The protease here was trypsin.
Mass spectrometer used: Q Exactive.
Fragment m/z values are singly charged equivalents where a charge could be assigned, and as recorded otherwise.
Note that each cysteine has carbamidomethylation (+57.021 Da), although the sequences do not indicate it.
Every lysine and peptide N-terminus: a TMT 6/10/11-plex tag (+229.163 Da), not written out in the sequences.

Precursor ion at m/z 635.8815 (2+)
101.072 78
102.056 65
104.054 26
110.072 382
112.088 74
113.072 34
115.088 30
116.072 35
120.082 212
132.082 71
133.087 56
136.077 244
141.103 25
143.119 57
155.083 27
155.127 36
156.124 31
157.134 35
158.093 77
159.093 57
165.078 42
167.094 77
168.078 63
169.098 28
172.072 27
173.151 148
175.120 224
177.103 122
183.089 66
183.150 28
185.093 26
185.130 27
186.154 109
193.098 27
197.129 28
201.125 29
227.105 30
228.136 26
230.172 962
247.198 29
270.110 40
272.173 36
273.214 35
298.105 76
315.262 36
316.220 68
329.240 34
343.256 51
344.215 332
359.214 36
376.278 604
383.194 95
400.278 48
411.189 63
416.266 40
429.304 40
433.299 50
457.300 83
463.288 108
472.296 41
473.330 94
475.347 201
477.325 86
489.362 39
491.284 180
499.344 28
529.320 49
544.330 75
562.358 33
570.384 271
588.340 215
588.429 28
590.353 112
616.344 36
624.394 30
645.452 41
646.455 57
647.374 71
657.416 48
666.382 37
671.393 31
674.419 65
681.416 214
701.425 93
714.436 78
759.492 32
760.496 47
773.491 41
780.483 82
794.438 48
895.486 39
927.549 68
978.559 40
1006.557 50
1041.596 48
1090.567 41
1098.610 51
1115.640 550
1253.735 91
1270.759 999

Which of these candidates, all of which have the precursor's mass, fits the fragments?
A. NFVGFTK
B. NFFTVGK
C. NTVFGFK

It's A: NFVGFTK. In terms of matched b and y ions, the counts are 12 for A, 7 for B and 5 for C.

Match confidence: very strong
Fragment matches:
Imm-F 120.082
intact tag 230.172
a1 316.220
b1 344.215
y1 376.278
a2 463.288
y2 477.325
b2 491.284
a3 562.358
b3 590.353
y3 624.394
b4 647.374
y4 681.416
y5 780.483
b5 794.438
b6 895.486
y6 927.549
precursor 1270.759